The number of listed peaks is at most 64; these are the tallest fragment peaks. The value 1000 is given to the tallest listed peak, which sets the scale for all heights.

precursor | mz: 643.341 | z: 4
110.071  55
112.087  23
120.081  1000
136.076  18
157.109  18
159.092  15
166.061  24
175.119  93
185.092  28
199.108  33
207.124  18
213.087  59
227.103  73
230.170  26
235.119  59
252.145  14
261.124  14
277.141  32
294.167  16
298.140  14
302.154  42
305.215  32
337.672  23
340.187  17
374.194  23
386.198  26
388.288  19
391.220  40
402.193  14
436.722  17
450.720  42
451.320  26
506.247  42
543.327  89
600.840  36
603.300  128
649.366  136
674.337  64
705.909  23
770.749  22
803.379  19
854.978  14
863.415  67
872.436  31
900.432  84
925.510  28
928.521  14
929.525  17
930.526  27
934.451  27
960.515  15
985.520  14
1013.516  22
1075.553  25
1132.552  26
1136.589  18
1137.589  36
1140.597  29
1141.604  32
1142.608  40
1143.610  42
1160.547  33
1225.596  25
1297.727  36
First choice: [+42.0106]-AFPHRPDAPELPDFSMLK[+304.2071]R
Reliability: 99%
Runners-up: -
Monoisotopic mass: 2569.3436 Da | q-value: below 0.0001
Ion assignments: 110.071 H immonium; 112.087 R-NH3 immonium; 120.081 F immonium; 157.109 y1-H2O; 175.119 y1; 185.092 internal PD-CO; 199.108 internal PE-CO; 207.124 internal PH-CO; 213.087 internal PD; 227.103 internal PE; 235.119 internal PH; 261.124 b2; 294.167 internal HR; 298.140 internal APE; 305.215 tag ion; 340.187 internal PEL; 391.220 internal PHR; 506.247 internal HRPD; 543.327 y6++; 600.840 y7++; 603.300 internal PHRPD; 649.366 y8++; 674.337 internal PHRPDA; 705.909 y9++; 770.749 y17+++; 863.415 b7; 934.451 b8; 960.515 y14++; 1132.552 a10; 1160.547 b10; 1297.727 y8

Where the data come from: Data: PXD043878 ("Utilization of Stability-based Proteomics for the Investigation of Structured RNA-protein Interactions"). Species of origin: Homo sapiens. The proteins were cleaved with trypsin. The fragmentation method was HCD, and the measurements were made on Orbitrap Exploris 480.